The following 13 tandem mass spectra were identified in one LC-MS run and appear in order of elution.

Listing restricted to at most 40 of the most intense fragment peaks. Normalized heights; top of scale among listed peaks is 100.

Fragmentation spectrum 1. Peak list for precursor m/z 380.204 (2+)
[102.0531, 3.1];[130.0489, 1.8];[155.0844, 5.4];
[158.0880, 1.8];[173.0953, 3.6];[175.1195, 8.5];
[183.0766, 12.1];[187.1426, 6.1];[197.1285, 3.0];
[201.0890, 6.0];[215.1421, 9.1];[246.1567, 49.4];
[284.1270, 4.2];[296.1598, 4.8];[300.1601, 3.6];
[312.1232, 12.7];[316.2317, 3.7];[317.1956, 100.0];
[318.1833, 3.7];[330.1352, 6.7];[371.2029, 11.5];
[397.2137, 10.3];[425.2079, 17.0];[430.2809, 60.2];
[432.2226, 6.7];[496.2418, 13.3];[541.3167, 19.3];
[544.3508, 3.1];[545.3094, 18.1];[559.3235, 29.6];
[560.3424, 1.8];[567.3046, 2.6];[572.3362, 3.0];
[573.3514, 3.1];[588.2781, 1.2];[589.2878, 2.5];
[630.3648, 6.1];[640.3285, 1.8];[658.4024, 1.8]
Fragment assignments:
175.1195 → y(1) +R
246.1567 → y(2) +A
317.1956 → y(3) +A
430.2809 → y(4) +L
559.3235 → y(5) +E
630.3648 → y(6) +A
201.0890 → b(2) +EA
330.1352 → b(3) +E
541.3167 → y(5)-H2O
183.0766 → b(2)-H2O
312.1232 → b(3)-H2O
425.2079 → b(4)-H2O
496.2418 → b(5)-H2O
102.0531 → a(1)
173.0953 → a(2)
371.2029 → parent-H2O^2
Proposed sequence: EAELAAR
Confidence in the match: near certain
Not ruled out: none
Theoretical neutral mass: 758.3923 Da
Order taken from the database: none

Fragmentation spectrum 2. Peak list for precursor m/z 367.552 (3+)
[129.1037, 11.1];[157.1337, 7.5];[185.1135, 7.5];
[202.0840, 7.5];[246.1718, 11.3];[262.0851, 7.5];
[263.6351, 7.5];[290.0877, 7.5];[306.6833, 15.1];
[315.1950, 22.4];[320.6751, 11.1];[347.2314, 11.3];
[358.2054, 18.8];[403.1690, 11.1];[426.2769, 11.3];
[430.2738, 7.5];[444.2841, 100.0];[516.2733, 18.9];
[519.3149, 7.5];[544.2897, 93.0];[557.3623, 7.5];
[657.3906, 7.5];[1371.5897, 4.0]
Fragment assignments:
246.1718 → y(2) +VK
347.2314 → y(3) +T
444.2841 → y(4) +P
557.3623 → y(5) +L
544.2897 → b(5)
657.3906 → b(6) +L
129.1037 → y(1)-H2O
426.2769 → y(4)-H2O
263.6351 → b(5)-H2O^2
320.6751 → b(6)-NH3^2
202.0840 → int. SN
Proposed sequence: SRVSNLPTVK
Confidence in the match: very likely
Not ruled out: none
Theoretical neutral mass: 1099.6350 Da
Order taken from the database: S1-N5, V9-K10

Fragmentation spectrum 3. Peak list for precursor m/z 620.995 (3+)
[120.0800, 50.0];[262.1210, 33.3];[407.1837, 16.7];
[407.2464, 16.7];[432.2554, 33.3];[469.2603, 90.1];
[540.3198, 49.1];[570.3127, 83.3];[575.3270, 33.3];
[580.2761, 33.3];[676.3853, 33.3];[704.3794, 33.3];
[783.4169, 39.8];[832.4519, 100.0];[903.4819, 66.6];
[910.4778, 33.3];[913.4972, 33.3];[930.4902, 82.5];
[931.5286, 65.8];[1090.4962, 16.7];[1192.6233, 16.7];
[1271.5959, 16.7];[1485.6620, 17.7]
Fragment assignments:
469.2603 → y(5)
570.3127 → y(6) +T
783.4169 → y(8) +NV
930.4902 → y(9) +F
575.3270 → b(5)
704.3794 → b(6) +E
832.4519 → b(8) +AG
931.5286 → b(9) +V
1192.6233 → b(11) +FN
913.4972 → b(9)-H2O
676.3853 → a(6)
262.1210 → int. FN
120.0800 → imm(F)
Proposed sequence: GRVVYEAGVFNVTAGHGK
Confidence in the match: very likely
Not ruled out: none
Theoretical neutral mass: 1859.9642 Da
Order taken from the database: G1-Y5, A7-G8, A14-K18

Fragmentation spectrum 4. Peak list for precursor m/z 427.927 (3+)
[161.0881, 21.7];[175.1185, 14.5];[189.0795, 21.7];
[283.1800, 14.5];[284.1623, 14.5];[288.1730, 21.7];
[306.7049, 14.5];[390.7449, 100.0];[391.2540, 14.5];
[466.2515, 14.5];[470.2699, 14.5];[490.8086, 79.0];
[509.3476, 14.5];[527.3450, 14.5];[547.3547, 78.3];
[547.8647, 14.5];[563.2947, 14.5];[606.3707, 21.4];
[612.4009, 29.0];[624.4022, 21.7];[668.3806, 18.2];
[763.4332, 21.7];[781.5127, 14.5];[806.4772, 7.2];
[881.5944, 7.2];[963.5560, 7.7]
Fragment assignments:
175.1185 → y(1) +R
612.4009 → y(5)
306.7049 → y(5)^2
390.7449 → y(7)^2 +PA
490.8086 → y(9)^2 +SL
547.3547 → y(10)^2 +L
963.5560 → y(9)-NH3
284.1623 → b(3)-H2O
161.0881 → a(2)
606.3707 → int. PAPAIR
547.8647 → y(10)^2 isotope
Proposed sequence: TSLSLPAPAIRR
Confidence in the match: very likely
Not ruled out: none
Theoretical neutral mass: 1280.7565 Da
Order taken from the database: T1-S2, S4-L5, P6-A7, P8-R11

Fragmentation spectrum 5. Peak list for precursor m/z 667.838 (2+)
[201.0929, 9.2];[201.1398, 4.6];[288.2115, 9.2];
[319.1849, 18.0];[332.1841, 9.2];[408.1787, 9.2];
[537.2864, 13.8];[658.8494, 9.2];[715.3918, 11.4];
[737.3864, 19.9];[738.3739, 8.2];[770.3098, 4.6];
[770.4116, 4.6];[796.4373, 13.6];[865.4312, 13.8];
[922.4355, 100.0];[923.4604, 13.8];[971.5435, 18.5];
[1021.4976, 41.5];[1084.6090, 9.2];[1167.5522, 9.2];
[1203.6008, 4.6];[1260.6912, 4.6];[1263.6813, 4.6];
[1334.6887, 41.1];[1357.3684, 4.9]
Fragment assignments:
319.1849 → y(3) +SGR
537.2864 → y(5) +AF
737.3864 → y(7) +AE
865.4312 → y(8) +Q
922.4355 → y(9) +G
1021.4976 → y(10) +V
201.0929 → b(2) +EA
658.8494 → parent-H2O^2
1334.6887 → parent
Proposed sequence: EALVGQAEAFSGR
Confidence in the match: near certain
Not ruled out: none
Theoretical neutral mass: 1333.6626 Da
Order taken from the database: E1-A2, A7-E8, A9-F10, S11-R13

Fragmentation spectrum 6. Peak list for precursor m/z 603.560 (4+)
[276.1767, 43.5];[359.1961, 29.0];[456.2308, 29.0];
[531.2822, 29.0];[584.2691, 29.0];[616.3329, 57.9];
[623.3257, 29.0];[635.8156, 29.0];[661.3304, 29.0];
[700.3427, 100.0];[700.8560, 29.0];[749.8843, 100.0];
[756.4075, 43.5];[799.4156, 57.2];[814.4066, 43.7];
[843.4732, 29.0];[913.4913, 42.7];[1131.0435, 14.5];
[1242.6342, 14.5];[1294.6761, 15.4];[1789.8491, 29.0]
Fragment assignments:
276.1767 → y(2) +TR
616.3329 → y(5) +GWP
635.8156 → y(11)^2
700.3427 → y(12)^2 +E
799.4156 → y(14)^2 +VV
531.2822 → b(5)
814.4066 → b(7) +PW
913.4913 → b(8) +V
749.8843 → b(13)^2
359.1961 → int. KTE
700.8560 → y(12)^2 isotope
Proposed sequence: TKTEAPWVVESNRAPEGWPTR
Confidence in the match: very likely
Not ruled out: none
Theoretical neutral mass: 2410.2030 Da
Order taken from the database: T1-A5, P6-W7, S11-R13, A14-E16, G17-P19, T20-R21

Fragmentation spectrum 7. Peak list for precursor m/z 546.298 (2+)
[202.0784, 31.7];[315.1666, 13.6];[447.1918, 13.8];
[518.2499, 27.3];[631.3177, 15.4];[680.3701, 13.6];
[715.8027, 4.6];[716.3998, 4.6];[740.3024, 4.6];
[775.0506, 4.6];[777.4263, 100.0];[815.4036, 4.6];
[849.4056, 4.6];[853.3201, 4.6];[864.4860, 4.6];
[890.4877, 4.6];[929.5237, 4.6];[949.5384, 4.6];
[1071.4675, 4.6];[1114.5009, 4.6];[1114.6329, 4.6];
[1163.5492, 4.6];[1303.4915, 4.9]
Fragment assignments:
680.3701 → y(5)
777.4263 → y(6) +P
890.4877 → y(7) +I
202.0784 → b(2) +SN
315.1666 → b(3) +I
815.4036 → b(7)-NH3
447.1918 → int. PYW
631.3177 → int. PYWAI
Proposed sequence: SNIPYWAIK
Confidence in the match: very likely
Not ruled out: none
Theoretical neutral mass: 1090.5811 Da
Order taken from the database: S1-N2, Y5-K9

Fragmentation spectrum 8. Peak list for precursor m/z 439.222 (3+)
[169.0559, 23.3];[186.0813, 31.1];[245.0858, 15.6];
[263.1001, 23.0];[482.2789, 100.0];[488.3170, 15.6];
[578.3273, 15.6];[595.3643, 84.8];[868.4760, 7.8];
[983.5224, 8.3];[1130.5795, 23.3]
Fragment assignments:
482.2789 → y(4)
595.3643 → y(5) +I
868.4760 → y(7) +SW
983.5224 → y(8) +D
1130.5795 → y(9) +F
186.0813 → b(2) +AN
578.3273 → y(5)-NH3
169.0559 → b(2)-NH3
263.1001 → int. FD
Proposed sequence: ANFDSWIGLHR
Confidence in the match: near certain
Not ruled out: none
Theoretical neutral mass: 1314.6469 Da
Order taken from the database: A1-N2, S5-W6, G8-R11

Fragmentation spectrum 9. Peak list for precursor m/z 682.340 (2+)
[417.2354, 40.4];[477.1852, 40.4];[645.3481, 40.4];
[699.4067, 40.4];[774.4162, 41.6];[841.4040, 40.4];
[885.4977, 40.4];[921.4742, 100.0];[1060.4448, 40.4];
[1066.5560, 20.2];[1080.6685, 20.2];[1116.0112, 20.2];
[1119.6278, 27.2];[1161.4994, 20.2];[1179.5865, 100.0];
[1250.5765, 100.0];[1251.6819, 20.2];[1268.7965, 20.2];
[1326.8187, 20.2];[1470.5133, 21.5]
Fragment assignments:
417.2354 → y(3) +LER
645.3481 → y(5) +VE
774.4162 → y(6) +E
921.4742 → y(7) +F
1179.5865 → y(9) +EE
1250.5765 → y(10) +A
1161.4994 → y(9)-H2O
Proposed sequence: IAEEFEVELER
Confidence in the match: near certain
Not ruled out: none
Theoretical neutral mass: 1362.6667 Da
Order taken from the database: V7-E8, L9-R11

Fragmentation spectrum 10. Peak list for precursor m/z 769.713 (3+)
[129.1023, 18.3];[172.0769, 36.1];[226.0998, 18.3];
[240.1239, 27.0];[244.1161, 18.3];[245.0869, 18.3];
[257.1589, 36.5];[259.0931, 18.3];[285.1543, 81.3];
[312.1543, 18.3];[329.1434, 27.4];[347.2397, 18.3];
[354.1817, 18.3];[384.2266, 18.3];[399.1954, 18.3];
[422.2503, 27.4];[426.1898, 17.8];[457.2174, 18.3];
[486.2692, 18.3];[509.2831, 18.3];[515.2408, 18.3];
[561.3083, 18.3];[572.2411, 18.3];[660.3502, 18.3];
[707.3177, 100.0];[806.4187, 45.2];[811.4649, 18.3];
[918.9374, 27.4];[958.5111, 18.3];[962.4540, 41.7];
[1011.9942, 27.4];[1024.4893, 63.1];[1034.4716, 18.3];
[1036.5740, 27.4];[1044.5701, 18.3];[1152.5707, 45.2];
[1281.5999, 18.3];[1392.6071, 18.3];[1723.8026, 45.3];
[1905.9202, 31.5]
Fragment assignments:
707.3177 → y(5)
354.1817 → y(5)^2
806.4187 → y(6) +V
1024.4893 → y(8) +AF
1152.5707 → y(9) +Q
1281.5999 → y(10) +E
1723.8026 → y(14)
918.9374 → y(15)^2 +I
962.4540 → y(16)^2 +S
1011.9942 → y(17)^2 +V
172.0769 → b(2) +GN
285.1543 → b(3) +L
384.2266 → b(4) +V
426.1898 → y(3)-NH3
1392.6071 → y(11)-NH3
1905.9202 → y(16)-H2O
257.1589 → a(3)
329.1434 → int. AQE
Proposed sequence: GNLVSIENAQEQAFVTYHMR
Confidence in the match: near certain
Not ruled out: none
Theoretical neutral mass: 2306.1114 Da
Order taken from the database: G1-N2, E7-Q10, A13-F14, T16-R20

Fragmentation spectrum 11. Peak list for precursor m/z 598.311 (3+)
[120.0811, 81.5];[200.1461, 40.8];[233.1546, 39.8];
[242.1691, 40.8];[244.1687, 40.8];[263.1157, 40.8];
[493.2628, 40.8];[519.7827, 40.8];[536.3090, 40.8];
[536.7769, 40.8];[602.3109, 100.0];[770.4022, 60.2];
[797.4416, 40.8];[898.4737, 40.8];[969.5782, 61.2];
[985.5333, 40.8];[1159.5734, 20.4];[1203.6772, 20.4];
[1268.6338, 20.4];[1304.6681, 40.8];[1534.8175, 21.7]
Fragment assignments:
797.4416 → y(7)
898.4737 → y(8) +T
985.5333 → y(9) +S
493.2628 → y(9)^2
536.7769 → y(10)^2 +S
602.3109 → y(11)^2 +M
1304.6681 → y(12) +T
120.0811 → imm(F)
Proposed sequence: LDFLTMSSTDLHTALK
Confidence in the match: very likely
Not ruled out: none
Theoretical neutral mass: 1791.9077 Da
Order taken from the database: L1-L4, D10-K16

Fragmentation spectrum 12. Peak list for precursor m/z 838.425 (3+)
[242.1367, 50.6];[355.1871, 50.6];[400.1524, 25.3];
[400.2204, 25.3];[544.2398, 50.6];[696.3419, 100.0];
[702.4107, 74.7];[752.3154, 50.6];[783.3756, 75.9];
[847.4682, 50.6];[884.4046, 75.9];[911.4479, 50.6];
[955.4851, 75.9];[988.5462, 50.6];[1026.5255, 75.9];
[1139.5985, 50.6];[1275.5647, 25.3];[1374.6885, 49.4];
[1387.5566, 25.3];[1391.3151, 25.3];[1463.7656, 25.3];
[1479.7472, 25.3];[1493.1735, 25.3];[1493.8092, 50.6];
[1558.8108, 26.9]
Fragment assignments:
696.3419 → y(6)
783.3756 → y(7) +S
884.4046 → y(8) +T
955.4851 → y(9) +A
1026.5255 → y(10) +A
1139.5985 → y(11) +L
988.5462 → b(8)
1374.6885 → b(12)
1558.8108 → b(14) +LA
Proposed sequence: KQEYVVIQAAEDLAATSGDSVYR
Confidence in the match: very likely
Not ruled out: none
Theoretical neutral mass: 2512.2445 Da
Order taken from the database: K1-Q8, A9-D12, G18-R23

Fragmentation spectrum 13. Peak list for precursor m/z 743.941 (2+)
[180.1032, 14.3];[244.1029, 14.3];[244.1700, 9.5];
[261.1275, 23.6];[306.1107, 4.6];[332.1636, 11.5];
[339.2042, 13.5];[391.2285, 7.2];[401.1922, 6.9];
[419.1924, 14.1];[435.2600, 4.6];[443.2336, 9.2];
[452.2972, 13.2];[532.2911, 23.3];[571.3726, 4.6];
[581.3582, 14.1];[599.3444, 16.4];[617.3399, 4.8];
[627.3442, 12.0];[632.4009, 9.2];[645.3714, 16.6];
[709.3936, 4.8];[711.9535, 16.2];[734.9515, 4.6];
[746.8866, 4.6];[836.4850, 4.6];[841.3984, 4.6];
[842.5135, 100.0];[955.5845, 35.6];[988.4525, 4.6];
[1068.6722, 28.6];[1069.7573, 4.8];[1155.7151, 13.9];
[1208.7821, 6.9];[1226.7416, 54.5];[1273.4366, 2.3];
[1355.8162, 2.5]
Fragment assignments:
244.1700 → y(2) +PK
391.2285 → y(3) +F
632.4009 → y(5) +QL
842.5135 → y(7) +PI
955.5845 → y(8) +L
1068.6722 → y(9) +L
1155.7151 → y(10) +S
1226.7416 → y(11) +A
261.1275 → b(2) +LM[+15.9949]
332.1636 → b(3) +A
419.1924 → b(4) +S
532.2911 → b(5) +L
645.3714 → b(6) +L
1208.7821 → y(11)-H2O
1355.8162 → y(12)-H2O
401.1922 → b(4)-H2O
581.3582 → b(6)-CH4SO
627.3442 → b(6)-H2O
734.9515 → parent-H2O^2
306.1107 → int. M[+15.9949]AS
339.2042 → int. PIQ
Proposed sequence: LM[+15.9949]ASLLPIQLFPK
Confidence in the match: near certain
Not ruled out: none
Theoretical neutral mass: 1485.8629 Da
Order taken from the database: L1-M2, P7-I8, Q9-L10, P12-K13

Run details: Proteins were digested with trypsin.